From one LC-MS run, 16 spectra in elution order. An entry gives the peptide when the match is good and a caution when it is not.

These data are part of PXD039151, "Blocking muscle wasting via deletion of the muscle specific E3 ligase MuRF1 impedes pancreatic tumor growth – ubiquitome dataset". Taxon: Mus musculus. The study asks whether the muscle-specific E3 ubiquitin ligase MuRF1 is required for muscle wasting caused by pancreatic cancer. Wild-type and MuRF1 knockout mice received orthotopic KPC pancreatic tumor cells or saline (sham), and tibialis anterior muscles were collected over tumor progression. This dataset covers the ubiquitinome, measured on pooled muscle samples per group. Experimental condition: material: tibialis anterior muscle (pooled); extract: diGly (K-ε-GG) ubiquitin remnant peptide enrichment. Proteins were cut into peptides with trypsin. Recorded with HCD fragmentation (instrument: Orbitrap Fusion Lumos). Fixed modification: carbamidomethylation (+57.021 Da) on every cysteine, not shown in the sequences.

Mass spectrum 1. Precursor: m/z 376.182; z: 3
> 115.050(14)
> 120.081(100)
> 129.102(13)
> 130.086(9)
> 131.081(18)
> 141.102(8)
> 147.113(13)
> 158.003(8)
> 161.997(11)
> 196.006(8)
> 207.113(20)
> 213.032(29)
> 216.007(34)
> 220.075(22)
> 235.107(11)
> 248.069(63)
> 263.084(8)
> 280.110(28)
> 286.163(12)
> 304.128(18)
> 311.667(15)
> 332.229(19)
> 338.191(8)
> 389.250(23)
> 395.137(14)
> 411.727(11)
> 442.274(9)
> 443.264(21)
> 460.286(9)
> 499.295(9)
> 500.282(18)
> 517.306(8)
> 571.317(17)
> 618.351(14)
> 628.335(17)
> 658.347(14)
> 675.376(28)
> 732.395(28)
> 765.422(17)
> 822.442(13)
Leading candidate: SCFSQQK(gg)K (0.99)
Modified residues: a diglycine remnant of ubiquitin on K7; Theoretical neutral mass: 1125.5237 Da; Cleavages seen: 5 of 7; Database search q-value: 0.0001; Measured neutral mass: 1125.524 Da
Peak identities: 120.081 is Imm-F | 129.102 is y1-H2O+ | 130.086 is y1-NH3+ | 147.113 is y1+ | 207.113 is FS-CO internal | 220.075 is a2+ | 235.107 is FS internal | 248.069 is b2+ | 389.250 is y2+ | 395.137 is b3+ | 499.295 is y3-H2O+ | 500.282 is y3-NH3+ | 517.306 is y3+ | 628.335 is y4-NH3+ | 732.395 is y5+

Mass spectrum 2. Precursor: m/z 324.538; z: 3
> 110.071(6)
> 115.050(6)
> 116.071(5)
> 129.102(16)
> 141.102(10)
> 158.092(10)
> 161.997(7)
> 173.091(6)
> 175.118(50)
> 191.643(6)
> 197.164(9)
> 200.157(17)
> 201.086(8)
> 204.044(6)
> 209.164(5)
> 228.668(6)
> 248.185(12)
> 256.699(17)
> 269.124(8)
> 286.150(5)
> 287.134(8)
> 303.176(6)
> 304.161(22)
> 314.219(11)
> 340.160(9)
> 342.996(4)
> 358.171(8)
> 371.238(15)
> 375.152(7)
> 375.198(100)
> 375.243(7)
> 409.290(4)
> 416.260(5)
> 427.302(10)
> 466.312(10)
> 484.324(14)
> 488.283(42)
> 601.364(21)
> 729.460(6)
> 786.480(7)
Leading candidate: KK(gg)ILAER (0.60) or K(gg)KILAER (0.40)
Too few site-determining ions to place the modification firmly.
Measured neutral mass: 970.592 Da
Peak identities under the best match: 158.092 is y1-NH3+ | 173.091 is AE-CO internal | 175.118 is y1+ | 201.086 is AE internal | 286.150 is y2-H2O+ | 287.134 is y2-NH3+ | 304.161 is y2+ | 358.171 is y3-NH3+ | 371.238 is b2+ | 375.198 is y3+ | 466.312 is b3-H2O+ | 484.324 is b3+ | 488.283 is y4+ | 601.364 is y5+

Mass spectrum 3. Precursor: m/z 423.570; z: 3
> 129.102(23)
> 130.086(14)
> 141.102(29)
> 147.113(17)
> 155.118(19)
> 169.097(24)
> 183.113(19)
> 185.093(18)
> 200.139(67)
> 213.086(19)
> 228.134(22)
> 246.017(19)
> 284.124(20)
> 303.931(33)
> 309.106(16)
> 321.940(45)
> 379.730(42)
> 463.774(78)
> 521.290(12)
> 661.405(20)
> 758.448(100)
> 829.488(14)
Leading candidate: NLDPAPSK(gg)GKK (0.65) or NLDPAPSKGK(gg)K (0.35)
Too few site-determining ions to place the modification firmly.
Measured neutral mass: 1267.688 Da
Peak identities under the best match: 129.102 is y1-H2O+ | 130.086 is y1-NH3+ | 141.102 is PA-CO internal | 147.113 is y1+ | 169.097 is PA internal | 185.093 is PS internal | 200.139 is a2+ | 213.086 is DP internal | 228.134 is b2+ | 284.124 is DPA internal | 379.730 is y6++ | 463.774 is y8++ | 521.290 is y9++ | 758.448 is y6+ | 829.488 is y7+

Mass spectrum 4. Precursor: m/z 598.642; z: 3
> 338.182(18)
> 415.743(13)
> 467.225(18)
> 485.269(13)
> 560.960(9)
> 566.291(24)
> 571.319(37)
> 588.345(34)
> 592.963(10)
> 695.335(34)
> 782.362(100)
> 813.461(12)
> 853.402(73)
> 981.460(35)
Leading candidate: KATQAAK(gg)QASEVEYR (0.99)
Modified residues: a diglycine remnant of ubiquitin on K7; Theoretical neutral mass: 1792.9068 Da; Cleavages seen: 8 of 14; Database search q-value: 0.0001; Measured neutral mass: 1792.904 Da
Peak identities: 338.182 is y2+ | 467.225 is y3+ | 566.291 is y4+ | 571.319 is b6+ | 592.963 is prec-NH3+++ | 695.335 is y5+ | 782.362 is y6+ | 813.461 is b7+ | 853.402 is y7+ | 981.460 is y8+

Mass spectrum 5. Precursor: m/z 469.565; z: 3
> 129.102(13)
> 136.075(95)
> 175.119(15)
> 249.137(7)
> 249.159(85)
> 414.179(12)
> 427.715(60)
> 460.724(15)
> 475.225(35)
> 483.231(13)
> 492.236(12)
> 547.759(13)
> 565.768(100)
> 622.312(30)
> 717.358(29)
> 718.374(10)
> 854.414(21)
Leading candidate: YIFEHK(gg)GNER (0.99)
Modified residues: a diglycine remnant of ubiquitin on K6; Theoretical neutral mass: 1405.6739 Da; Cleavages seen: 7 of 9; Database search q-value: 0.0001; Measured neutral mass: 1405.673 Da
Peak identities: 136.075 is Imm-Y | 175.119 is y1+ | 249.159 is a2+ | 414.179 is FEH internal | 427.715 is y6++ | 475.225 is y4+ | 483.231 is y7-H2O++ | 492.236 is y7++ | 565.768 is y8++ | 622.312 is y9++ | 717.358 is y5+ | 854.414 is y6+

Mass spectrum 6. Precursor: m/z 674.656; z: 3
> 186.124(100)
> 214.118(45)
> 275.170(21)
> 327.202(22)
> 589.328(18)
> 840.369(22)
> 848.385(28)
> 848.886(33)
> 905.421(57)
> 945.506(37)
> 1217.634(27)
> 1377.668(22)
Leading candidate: NVLCSACSGQGGK(gg)SGAVQK (0.90)
Modified residues: a diglycine remnant of ubiquitin on K13; Theoretical neutral mass: 2020.9419 Da; Cleavages seen: 7 of 18; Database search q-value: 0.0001; Measured neutral mass: 2020.946 Da
Peak identities: 186.124 is a2+ | 214.118 is b2+ | 275.170 is y2+ | 327.202 is b3+ | 589.328 is y6+ | 848.385 is y16++ | 848.886 is y16++ isotope | 945.506 is y9+ | 1217.634 is y12+ | 1377.668 is y13+

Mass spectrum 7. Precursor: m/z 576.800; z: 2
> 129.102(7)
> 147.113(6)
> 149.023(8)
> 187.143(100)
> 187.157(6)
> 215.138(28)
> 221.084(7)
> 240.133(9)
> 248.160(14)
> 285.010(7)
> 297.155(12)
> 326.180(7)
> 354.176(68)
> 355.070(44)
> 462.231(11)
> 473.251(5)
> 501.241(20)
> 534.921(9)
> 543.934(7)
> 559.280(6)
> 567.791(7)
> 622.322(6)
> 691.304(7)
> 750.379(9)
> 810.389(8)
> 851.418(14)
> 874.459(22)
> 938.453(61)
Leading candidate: TLSTQM(ox)NITK (0.99)
Modified residues: oxidation on M6; Theoretical neutral mass: 1151.5856 Da; Cleavages seen: 6 of 9; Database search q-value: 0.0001; Measured neutral mass: 1151.585 Da
Peak identities: 129.102 is y1-H2O+ | 147.113 is y1+ | 187.143 is a2+ | 215.138 is b2+ | 248.160 is y2+ | 567.791 is prec-H2O++ | 622.322 is y5+ | 750.379 is y6+ | 851.418 is y7+ | 874.459 is y8-CH4SO+ | 938.453 is y8+

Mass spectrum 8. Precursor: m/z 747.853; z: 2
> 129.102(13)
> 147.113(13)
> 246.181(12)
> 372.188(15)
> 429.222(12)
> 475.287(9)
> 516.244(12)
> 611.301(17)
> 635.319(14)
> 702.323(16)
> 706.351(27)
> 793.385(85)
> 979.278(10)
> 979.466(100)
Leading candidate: GSEK(gg)WSACTQVK (0.99)
Modified residues: a diglycine remnant of ubiquitin on K4; Theoretical neutral mass: 1493.6933 Da; Cleavages seen: 8 of 11; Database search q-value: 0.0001; Measured neutral mass: 1493.691 Da
Peak identities: 129.102 is y1-H2O+ | 147.113 is y1+ | 246.181 is y2+ | 372.188 is EK(gg) internal | 429.222 is K(gg)W internal | 475.287 is y4+ | 516.244 is b4+ | 611.301 is y9++ | 635.319 is y5+ | 702.323 is b5+ | 706.351 is y6+ | 793.385 is y7+ | 979.466 is y8+

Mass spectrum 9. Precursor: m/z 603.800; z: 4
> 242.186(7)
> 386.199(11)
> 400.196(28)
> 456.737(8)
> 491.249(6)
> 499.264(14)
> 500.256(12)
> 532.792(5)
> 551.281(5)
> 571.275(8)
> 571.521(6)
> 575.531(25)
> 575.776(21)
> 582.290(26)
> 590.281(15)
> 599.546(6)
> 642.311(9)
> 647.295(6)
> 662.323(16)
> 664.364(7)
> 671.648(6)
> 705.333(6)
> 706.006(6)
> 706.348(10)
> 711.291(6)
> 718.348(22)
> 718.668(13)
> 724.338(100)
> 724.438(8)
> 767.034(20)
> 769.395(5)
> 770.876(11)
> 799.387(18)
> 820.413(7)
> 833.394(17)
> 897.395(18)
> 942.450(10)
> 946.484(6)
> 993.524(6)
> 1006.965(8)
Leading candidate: LKGTEDEVEKYSESVKDAQEK (0.99)
Modified residues: none; Theoretical neutral mass: 2411.1704 Da; Cleavages seen: 10 of 20; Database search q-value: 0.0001; Measured neutral mass: 2411.171 Da
Peak identities: 242.186 is b2+ | 386.199 is y3-H2O+ | 575.531 is y20++++ | 575.776 is y20++++ isotope | 590.281 is y5+ | 599.546 is prec-NH3++++ | 642.311 is y11++ | 671.648 is y17+++ | 705.333 is y18+++ | 706.348 is y12++ | 724.338 is y19+++ | 767.034 is y20+++ | 770.876 is y13++ | 820.413 is y14++ | 942.450 is y16++ | 1006.965 is y17++
Looks chimeric with: NRLDYHISVQNM(ox)M(ox)R (3+, m/z 603.62): 499.264 is b4+ | 662.323 is b5+ | 711.291 is y5+ | 799.387 is b6+ | 897.395 is y7+

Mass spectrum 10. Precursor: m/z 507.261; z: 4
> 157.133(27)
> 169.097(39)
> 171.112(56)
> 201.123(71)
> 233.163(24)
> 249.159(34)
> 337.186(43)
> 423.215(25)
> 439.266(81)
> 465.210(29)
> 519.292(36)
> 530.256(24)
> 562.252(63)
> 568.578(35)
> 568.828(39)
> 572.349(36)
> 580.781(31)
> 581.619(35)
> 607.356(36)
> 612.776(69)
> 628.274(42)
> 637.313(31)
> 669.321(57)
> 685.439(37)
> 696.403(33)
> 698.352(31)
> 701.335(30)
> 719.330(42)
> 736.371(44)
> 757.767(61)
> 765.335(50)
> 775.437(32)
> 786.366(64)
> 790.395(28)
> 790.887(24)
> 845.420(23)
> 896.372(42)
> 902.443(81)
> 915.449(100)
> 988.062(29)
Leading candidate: VAIYK(gg)LTGAVMHYGNM(ox)K (0.99)
Modified residues: a diglycine remnant of ubiquitin on K5 and oxidation on M16; Theoretical neutral mass: 2025.0176 Da; Cleavages seen: 10 of 16; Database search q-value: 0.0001; Measured neutral mass: 2025.015 Da
Peak identities: 171.112 is b2+ | 465.210 is y4+ | 519.292 is IYK(gg) internal | 530.256 is y10-CH4SO++ | 562.252 is y10++ | 580.781 is y11-CH4SO++ | 581.619 is y14+++ | 612.776 is y11++ | 628.274 is y5+ | 669.321 is y12++ | 701.335 is y6-CH4SO+ | 765.335 is y6+ | 790.395 is y13++ | 896.372 is y7+

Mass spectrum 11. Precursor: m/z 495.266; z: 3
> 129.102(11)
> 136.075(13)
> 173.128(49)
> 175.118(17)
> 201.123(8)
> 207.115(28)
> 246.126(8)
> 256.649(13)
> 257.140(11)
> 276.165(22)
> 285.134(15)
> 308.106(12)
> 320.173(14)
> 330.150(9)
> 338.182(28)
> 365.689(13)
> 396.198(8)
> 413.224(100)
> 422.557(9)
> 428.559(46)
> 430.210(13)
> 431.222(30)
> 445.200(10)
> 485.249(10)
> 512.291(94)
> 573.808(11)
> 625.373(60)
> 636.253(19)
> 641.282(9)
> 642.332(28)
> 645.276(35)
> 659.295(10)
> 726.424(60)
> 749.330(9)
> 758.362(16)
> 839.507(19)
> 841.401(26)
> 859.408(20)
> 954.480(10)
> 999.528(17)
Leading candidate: SIHFCITLVHTR (0.99)
Modified residues: only the fixed ones; Theoretical neutral mass: 1482.7766 Da; Cleavages seen: 10 of 11; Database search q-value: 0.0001; Measured neutral mass: 1482.776 Da
Peak identities: 173.128 is a2+ | 175.118 is y1+ | 201.123 is b2+ | 207.115 is y3++ | 256.649 is y4++ | 257.140 is HF-CO internal | 276.165 is y2+ | 285.134 is HF internal | 308.106 is FC internal | 320.173 is b3-H2O+ | 338.182 is b3+ | 396.198 is y3-NH3+ | 413.224 is y3+ | 428.559 is y10+++ | 430.210 is b7++ | 485.249 is b4+ | 512.291 is y4+ | 573.808 is y9++ | 625.373 is y5+ | 642.332 is y10++ | 645.276 is b5+ | 726.424 is y6+ | 758.362 is b6+ | 839.507 is y7+ | 841.401 is b7-H2O+ | 859.408 is b7+ | 954.480 is b8-H2O+ | 999.528 is y8+

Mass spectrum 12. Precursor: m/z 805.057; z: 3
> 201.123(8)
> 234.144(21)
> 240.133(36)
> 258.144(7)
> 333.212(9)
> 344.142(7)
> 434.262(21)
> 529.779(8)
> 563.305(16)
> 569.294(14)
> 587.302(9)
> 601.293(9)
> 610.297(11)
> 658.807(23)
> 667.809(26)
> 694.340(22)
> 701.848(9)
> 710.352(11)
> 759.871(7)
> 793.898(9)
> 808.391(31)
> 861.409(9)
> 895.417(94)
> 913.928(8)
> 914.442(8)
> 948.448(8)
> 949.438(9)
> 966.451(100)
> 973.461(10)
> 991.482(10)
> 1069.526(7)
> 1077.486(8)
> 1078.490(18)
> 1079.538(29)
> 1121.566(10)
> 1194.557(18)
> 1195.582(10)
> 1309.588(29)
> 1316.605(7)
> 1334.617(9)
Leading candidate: EKSELKM(ox)EIDDLASNMETVSK (0.99)
Modified residues: oxidation on M7; Theoretical neutral mass: 2412.1400 Da; Cleavages seen: 14 of 20; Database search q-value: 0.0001; Measured neutral mass: 2412.149 Da
Peak identities: 201.123 is TV internal | 234.144 is y2+ | 240.133 is b2-H2O+ | 258.144 is b2+ | 333.212 is y3+ | 344.142 is IDD internal | 434.262 is y4+ | 563.305 is y5+ | 569.294 is b5-H2O+ | 587.302 is b5+ | 601.293 is b10-H2O++ | 610.297 is b10++ | 658.807 is b11-H2O++ | 667.809 is b11++ | 694.340 is y6+ | 759.871 is b13++ | 808.391 is y7+ | 895.417 is y8+ | 913.928 is y16++ | 948.448 is y9-H2O+ | 949.438 is y9-NH3+ | 966.451 is y9+ | 973.461 is b8-H2O+ | 991.482 is b8+ | 1079.538 is y10+ | 1194.557 is y11+ | 1309.588 is y12+ | 1316.605 is b11-H2O+ | 1334.617 is b11+

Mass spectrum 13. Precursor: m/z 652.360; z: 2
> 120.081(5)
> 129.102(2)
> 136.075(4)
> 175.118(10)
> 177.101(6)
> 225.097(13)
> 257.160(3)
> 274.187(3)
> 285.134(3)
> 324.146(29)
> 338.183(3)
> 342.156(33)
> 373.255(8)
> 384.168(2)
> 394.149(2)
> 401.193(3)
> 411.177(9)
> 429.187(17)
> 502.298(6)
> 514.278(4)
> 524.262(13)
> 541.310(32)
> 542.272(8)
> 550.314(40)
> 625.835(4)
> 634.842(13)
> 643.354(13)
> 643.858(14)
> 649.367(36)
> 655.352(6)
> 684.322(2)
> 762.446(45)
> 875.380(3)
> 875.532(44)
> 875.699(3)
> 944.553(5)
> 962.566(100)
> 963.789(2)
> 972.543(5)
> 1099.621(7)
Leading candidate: GFHSLIFEVVR (0.99)
Modified residues: none; Theoretical neutral mass: 1302.7085 Da; Cleavages seen: 9 of 10; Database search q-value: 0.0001; Measured neutral mass: 1302.705 Da
Peak identities: 120.081 is Imm-F | 175.118 is y1+ | 177.101 is a2+ | 225.097 is HS internal | 257.160 is y2-NH3+ | 274.187 is y2+ | 285.134 is FH internal | 324.146 is b3-H2O+ | 338.183 is HSL internal | 342.156 is b3+ | 373.255 is y3+ | 401.193 is a4+ | 411.177 is b4-H2O+ | 429.187 is b4+ | 502.298 is y4+ | 514.278 is a5+ | 524.262 is b5-H2O+ | 541.310 is y9-H2O++ | 542.272 is b5+ | 550.314 is y9++ | 643.354 is prec-H2O++ | 643.858 is prec-H2O++ isotope | 649.367 is y5+ | 655.352 is b6+ | 762.446 is y6+ | 875.532 is y7+ | 944.553 is y8-H2O+ | 962.566 is y8+ | 1099.621 is y9+

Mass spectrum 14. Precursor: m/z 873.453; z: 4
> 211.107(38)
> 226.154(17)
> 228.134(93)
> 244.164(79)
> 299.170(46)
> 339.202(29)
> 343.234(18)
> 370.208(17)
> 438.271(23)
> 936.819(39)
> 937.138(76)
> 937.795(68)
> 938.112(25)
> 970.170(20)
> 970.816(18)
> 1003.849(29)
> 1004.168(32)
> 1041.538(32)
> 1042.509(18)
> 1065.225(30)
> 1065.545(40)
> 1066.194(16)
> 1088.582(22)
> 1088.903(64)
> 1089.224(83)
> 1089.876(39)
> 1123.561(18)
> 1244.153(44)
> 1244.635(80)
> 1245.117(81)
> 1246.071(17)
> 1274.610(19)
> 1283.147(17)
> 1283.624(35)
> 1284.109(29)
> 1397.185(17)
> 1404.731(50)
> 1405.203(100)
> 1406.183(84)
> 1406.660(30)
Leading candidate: VQAALTVPSHPYGITLLNCDGHSMTLGWKVPK (0.60)
Measured neutral mass: 3489.783 Da
Peak identities: 211.107 is b2-NH3+ | 226.154 is y2-H2O+ | 228.134 is b2+ | 244.164 is y2+ | 299.170 is b3+ | 343.234 is y3+ | 370.208 is b4+ | 936.819 is y25+++ | 1088.582 is y30+++ | 1244.153 is y22++

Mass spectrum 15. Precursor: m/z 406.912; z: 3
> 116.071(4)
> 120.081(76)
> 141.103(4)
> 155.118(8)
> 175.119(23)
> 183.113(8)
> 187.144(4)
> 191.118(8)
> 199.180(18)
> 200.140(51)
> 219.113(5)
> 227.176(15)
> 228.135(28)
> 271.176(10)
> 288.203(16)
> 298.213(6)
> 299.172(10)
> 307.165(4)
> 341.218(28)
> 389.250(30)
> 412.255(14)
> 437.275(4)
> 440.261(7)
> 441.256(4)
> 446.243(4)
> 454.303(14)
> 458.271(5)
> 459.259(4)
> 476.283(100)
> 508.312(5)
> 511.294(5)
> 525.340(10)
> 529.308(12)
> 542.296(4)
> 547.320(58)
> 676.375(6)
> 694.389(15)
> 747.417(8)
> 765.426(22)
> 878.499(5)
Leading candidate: NIILAFASTLR (0.99)
Modified residues: none; Theoretical neutral mass: 1217.7132 Da; Cleavages seen: 9 of 10; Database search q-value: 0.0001; Measured neutral mass: 1217.714 Da
Peak identities: 120.081 is Imm-F | 175.119 is y1+ | 191.118 is AF-CO internal | 199.180 is II-CO internal | 200.140 is a2+ | 219.113 is AF internal | 227.176 is II internal | 228.135 is b2+ | 271.176 is y2-NH3+ | 288.203 is y2+ | 298.213 is ILA internal | 341.218 is b3+ | 389.250 is y3+ | 437.275 is b4-NH3+ | 454.303 is b4+ | 458.271 is y4-H2O+ | 459.259 is y4-NH3+ | 476.283 is y4+ | 508.312 is b5-NH3+ | 525.340 is b5+ | 529.308 is y5-H2O+ | 547.320 is y5+ | 676.375 is y6-H2O+ | 694.389 is y6+ | 747.417 is y7-H2O+ | 765.426 is y7+

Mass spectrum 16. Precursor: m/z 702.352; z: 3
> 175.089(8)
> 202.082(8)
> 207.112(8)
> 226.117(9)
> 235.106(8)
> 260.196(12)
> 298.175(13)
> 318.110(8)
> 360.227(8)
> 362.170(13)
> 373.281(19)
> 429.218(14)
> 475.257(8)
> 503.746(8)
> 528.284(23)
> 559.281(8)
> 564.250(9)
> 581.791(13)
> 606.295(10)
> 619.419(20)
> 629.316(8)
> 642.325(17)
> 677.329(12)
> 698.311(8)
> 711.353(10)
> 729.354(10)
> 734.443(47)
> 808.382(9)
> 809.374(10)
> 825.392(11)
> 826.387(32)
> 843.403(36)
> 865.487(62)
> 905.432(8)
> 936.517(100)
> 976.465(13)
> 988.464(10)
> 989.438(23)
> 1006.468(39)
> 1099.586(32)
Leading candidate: SPLMVNSNYYAMDFVLIK (0.95)
Modified residues: none; Theoretical neutral mass: 2104.0373 Da; Cleavages seen: 13 of 17; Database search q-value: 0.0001; Measured neutral mass: 2104.034 Da
Peak identities: 202.082 is NS internal | 207.112 is YA-CO internal | 235.106 is YA internal | 260.196 is y2+ | 298.175 is b3+ | 318.110 is AMD internal | 360.227 is FVL internal | 362.170 is DFV internal | 373.281 is y3+ | 429.218 is b4+ | 475.257 is DFVL internal | 528.284 is b5+ | 619.419 is y5+ | 642.325 is b6+ | 711.353 is b7-H2O+ | 729.354 is b7+ | 734.443 is y6+ | 825.392 is b8-H2O+ | 826.387 is b8-NH3+ | 843.403 is b8+ | 865.487 is y7+ | 936.517 is y8+ | 988.464 is b9-H2O+ | 989.438 is b9-NH3+ | 1006.468 is b9+ | 1099.586 is y9+